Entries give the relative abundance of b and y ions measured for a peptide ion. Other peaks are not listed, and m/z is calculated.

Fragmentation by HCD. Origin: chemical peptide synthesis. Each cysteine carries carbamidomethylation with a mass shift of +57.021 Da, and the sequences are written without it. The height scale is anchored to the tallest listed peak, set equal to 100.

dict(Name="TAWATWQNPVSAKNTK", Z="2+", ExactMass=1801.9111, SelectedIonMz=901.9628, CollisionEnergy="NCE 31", peaks={147.113: (9, "y1"), 173.092: (16, "b2"), 248.160: (12, "y2"), 359.171: (71, "b3"), 362.203: (29, "y3"), 430.208: (40, "b4"), 490.298: (26, "y4"), 531.256: (21, "b5"), 561.336: (21, "y5"), 636.838: (2, "y11 2+"), 648.367: (58, "y6"), 687.362: (15, "y12 2+"), 717.336: (7, "b6"), 722.881: (12, "y13 2+"), 747.436: (7, "y7"), 815.920: (23, "y14 2+"), 844.489: (100, "y8"), 958.532: (68, "y9"), 1086.590: (38, "y10"), 1272.670: (38, "y11"), 1373.717: (29, "y12"), 1444.754: (13, "y13")})

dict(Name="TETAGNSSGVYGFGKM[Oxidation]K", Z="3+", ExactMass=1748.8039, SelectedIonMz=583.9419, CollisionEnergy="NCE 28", peaks={147.113: (3, "y1"), 231.098: (46, "b2"), 294.148: (4, "y2"), 332.145: (7, "b3"), 342.181: (2, "y6 2+"), 423.713: (7, "y7 2+"), 479.265: (5, "y4"), 501.758: (3, "y9 2+"), 545.273: (5, "y10 2+"), 588.790: (7, "y11 2+"), 626.333: (4, "y5"), 645.811: (8, "y12 2+"), 674.322: (39, "y13 2+"), 683.354: (17, "y6"), 709.840: (32, "y14 2+"), 760.364: (100, "y15 2+"), 824.885: (4, "y16 2+"), 846.418: (17, "y7"), 945.486: (2, "y8"), 1002.508: (7, "y9"), 1089.540: (5, "y10"), 1176.572: (3, "y11")})

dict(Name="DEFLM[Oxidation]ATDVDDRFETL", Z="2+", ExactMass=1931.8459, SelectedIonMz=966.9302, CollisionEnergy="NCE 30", peaks={132.102: (8, "y1"), 233.150: (19, "y2"), 245.077: (99, "b2"), 392.145: (100, "b3"), 505.229: (32, "b4"), 652.265: (15, "b5"), 665.362: (24, "y5"), 714.819: (4, "y12 2+"), 723.302: (5, "b6"), 780.389: (32, "y6"), 895.416: (37, "y7"), 994.484: (32, "y8"), 1109.511: (47, "y9"), 1210.559: (66, "y10"), 1281.596: (85, "y11"), 1428.631: (37, "y12"), 1541.715: (5, "y13")})

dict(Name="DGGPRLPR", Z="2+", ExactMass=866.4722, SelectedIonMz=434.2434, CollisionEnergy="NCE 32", peaks={173.056: (4, "b2"), 175.119: (10, "y1"), 230.077: (2, "b3"), 272.172: (9, "y2"), 319.708: (2, "y5 2+"), 348.219: (2, "y6 2+"), 376.730: (100, "y7 2+"), 385.256: (6, "y3"), 483.231: (4, "b5"), 596.315: (6, "b6"), 693.368: (2, "b7")})

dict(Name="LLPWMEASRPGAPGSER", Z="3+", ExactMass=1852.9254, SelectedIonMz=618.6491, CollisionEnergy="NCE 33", peaks={175.119: (6, "y1"), 227.175: (6, "b2"), 463.744: (1, "y9 2+"), 507.260: (4, "y10 2+"), 542.778: (15, "y11 2+"), 545.268: (4, "y5"), 607.300: (28, "y12 2+"), 672.820: (100, "y13 2+"), 673.326: (60, "y7"), 765.860: (62, "y14 2+"), 770.391: (11, "b6"), 814.386: (67, "y15 2+")})

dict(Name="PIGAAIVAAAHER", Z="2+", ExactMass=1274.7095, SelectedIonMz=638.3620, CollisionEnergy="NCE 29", peaks={175.119: (10, "y1"), 211.144: (40, "b2"), 268.166: (31, "b3"), 304.162: (5, "y2"), 339.203: (44, "b4"), 410.240: (65, "b5"), 433.746: (3, "y8 2+"), 441.220: (11, "y3"), 469.264: (3, "y9 2+"), 504.783: (3, "y10 2+"), 512.258: (18, "y4"), 523.324: (42, "b6"), 533.294: (43, "y11 2+"), 583.295: (29, "y5"), 589.836: (18, "y12 2+"), 622.392: (19, "b7"), 654.332: (69, "y6"), 693.429: (8, "b8"), 753.400: (93, "y7"), 764.466: (4, "b9"), 835.504: (3, "b10"), 866.484: (57, "y8"), 937.521: (47, "y9"), 972.562: (3, "b11"), 1008.559: (13, "y10"), 1065.580: (100, "y11"), 1101.605: (2, "b12"), 1178.664: (9, "y12")})

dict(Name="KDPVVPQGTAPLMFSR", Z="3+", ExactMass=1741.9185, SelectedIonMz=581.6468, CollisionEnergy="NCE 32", peaks={175.119: (5, "y1"), 244.129: (12, "b2"), 262.151: (2, "y2"), 318.689: (2, "b6 2+"), 341.182: (2, "b3"), 375.702: (27, "y6 2+"), 382.719: (2, "b7 2+"), 409.219: (12, "y3"), 411.221: (9, "y7 2+"), 440.250: (7, "b4"), 461.753: (2, "b9 2+"), 539.319: (55, "b5"), 540.260: (20, "y4"), 554.284: (1, "y10 2+"), 602.811: (8, "y11 2+"), 636.372: (3, "b6"), 653.344: (15, "y5"), 750.397: (100, "y6"), 764.430: (6, "b7"), 821.452: (20, "b8"), 922.499: (8, "b9"), 979.503: (24, "y9"), 993.536: (6, "b10"), 1107.562: (3, "y10"), 1204.614: (1, "y11")})

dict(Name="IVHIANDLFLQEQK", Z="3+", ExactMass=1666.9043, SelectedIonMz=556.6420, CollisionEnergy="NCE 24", peaks={147.113: (6, "y1"), 213.160: (1, "b2"), 266.640: (2, "y4 2+"), 275.171: (5, "y2"), 323.182: (15, "y5 2+"), 324.695: (1, "b6 2+"), 350.219: (5, "b3"), 382.208: (36, "b7 2+"), 396.716: (23, "y6 2+"), 404.214: (11, "y3"), 438.751: (13, "b8 2+"), 453.258: (2, "y7 2+"), 463.303: (6, "b4"), 512.285: (6, "b9 2+"), 532.273: (42, "y4"), 534.340: (6, "b5"), 568.827: (2, "b10 2+"), 645.357: (81, "y5"), 648.383: (4, "b6"), 728.383: (2, "y12 2+"), 763.410: (96, "b7"), 792.425: (100, "y6"), 876.494: (60, "b8"), 905.509: (3, "y7"), 1023.562: (28, "b9"), 1136.646: (3, "b10")})

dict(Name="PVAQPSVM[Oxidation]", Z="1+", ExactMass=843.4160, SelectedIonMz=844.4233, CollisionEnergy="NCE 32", peaks={166.053: (14, "y1"), 197.128: (17, "b2"), 265.122: (18, "y2"), 268.166: (20, "b3"), 352.154: (6, "y3"), 396.224: (33, "b4"), 449.206: (100, "y4"), 493.277: (4, "b5"), 577.265: (3, "y5"), 580.309: (5, "b6"), 679.377: (5, "b7")})

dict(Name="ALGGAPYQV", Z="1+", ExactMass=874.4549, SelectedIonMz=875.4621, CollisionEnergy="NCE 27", peaks={246.145: (22, "y2"), 299.171: (3, "b4"), 370.208: (8, "b5"), 409.208: (5, "y3"), 467.261: (4, "b6"), 506.261: (100, "y4"), 577.298: (7, "y5"), 630.325: (8, "b7"), 634.320: (1, "y6"), 691.341: (5, "y7"), 758.383: (9, "b8")})

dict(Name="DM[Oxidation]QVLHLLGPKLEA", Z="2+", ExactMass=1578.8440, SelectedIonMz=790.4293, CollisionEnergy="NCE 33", peaks={219.098: (7, "y2"), 263.070: (74, "b2"), 332.182: (10, "y3"), 391.128: (100, "b3"), 427.215: (5, "b7 2+"), 460.277: (13, "y4"), 489.293: (6, "y9 2+"), 490.197: (62, "b4"), 512.268: (5, "b9 2+"), 545.835: (2, "y10 2+"), 557.329: (35, "y5"), 560.795: (2, "b10 2+"), 595.369: (2, "y11 2+"), 603.281: (14, "b5"), 614.351: (52, "y6"), 624.842: (6, "b11 2+"), 659.398: (7, "y12 2+"), 681.384: (25, "b12 2+"), 727.435: (26, "y7"), 732.916: (5, "y13 2+"), 740.340: (37, "b6"), 745.905: (17, "b13 2+"), 840.519: (20, "y8"), 853.424: (32, "b7"), 966.508: (32, "b8"), 977.578: (31, "y9"), 1023.529: (26, "b9"), 1090.662: (24, "y10"), 1120.582: (2, "b10"), 1189.730: (8, "y11"), 1248.677: (2, "b11")})